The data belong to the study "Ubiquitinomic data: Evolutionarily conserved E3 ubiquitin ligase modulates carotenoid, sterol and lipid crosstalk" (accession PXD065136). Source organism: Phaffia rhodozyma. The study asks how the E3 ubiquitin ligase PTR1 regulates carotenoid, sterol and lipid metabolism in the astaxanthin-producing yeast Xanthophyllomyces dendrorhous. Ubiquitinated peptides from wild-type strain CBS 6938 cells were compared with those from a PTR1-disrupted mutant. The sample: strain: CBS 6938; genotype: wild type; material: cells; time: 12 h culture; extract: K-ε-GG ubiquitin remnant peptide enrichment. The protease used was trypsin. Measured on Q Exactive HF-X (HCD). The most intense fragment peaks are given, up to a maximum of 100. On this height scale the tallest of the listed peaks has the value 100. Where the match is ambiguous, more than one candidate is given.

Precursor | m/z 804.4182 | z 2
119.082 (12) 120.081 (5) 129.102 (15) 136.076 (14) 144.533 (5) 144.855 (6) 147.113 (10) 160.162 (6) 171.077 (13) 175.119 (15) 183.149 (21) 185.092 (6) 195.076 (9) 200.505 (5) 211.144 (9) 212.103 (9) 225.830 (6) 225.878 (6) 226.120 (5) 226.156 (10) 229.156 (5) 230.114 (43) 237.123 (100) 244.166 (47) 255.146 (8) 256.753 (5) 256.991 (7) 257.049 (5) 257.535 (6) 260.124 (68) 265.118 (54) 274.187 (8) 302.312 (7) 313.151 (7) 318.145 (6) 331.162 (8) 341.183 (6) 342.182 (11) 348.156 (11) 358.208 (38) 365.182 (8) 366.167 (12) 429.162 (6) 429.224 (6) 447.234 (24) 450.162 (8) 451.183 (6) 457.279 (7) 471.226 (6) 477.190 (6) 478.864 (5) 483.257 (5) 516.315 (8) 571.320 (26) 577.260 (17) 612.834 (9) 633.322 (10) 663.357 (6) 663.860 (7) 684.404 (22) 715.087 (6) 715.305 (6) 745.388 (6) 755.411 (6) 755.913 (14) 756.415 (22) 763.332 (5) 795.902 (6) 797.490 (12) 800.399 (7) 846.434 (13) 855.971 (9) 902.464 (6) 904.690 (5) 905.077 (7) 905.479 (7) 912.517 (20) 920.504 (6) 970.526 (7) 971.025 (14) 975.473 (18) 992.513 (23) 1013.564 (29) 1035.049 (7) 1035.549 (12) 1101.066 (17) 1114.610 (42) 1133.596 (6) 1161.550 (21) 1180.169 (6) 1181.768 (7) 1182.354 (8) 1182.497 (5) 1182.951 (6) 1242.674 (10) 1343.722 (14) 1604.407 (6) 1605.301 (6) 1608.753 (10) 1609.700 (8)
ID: TYTQTTDLINVNPK
Certainty: 99%
Modified residues: none
Calculated monoisotopic mass: 1606.8203 Da
Mass error: +1.0 ppm
Intensity explained: 48%
Cleavages seen: 12 of 13
Protein: Dynein heavy chain, cytoplasmic (A0A0F7SU36)
Position in protein: 848-861
Residues whose order the peaks leave open: T1-Y2
Matched peaks:
y(1)-H2O: 129.102
immonium Y: 136.076
y(1): 147.113
internal NP: 212.103
y(2)-H2O: 226.156
internal TQ: 230.114
a(2): 237.123
y(2): 244.166
b(2): 265.118
internal TQT-H2O: 313.151
internal TQT: 331.162
y(3)-NH3: 341.183
b(3)-H2O: 348.156
y(3): 358.208
b(3): 366.167
y(4): 457.279
y(5): 571.320
b(5)-H2O: 577.260
y(11)-H2O^2: 612.834
y(12)-H2O^2: 663.357
y(12)-H2O^2 iso1: 663.860
y(6): 684.404
y(13)-NH3^2: 745.388
parent-NH3^2: 795.902
y(7): 797.490
y(8): 912.517
y(9): 1013.564
y(10): 1114.610
y(11): 1242.674
y(12): 1343.722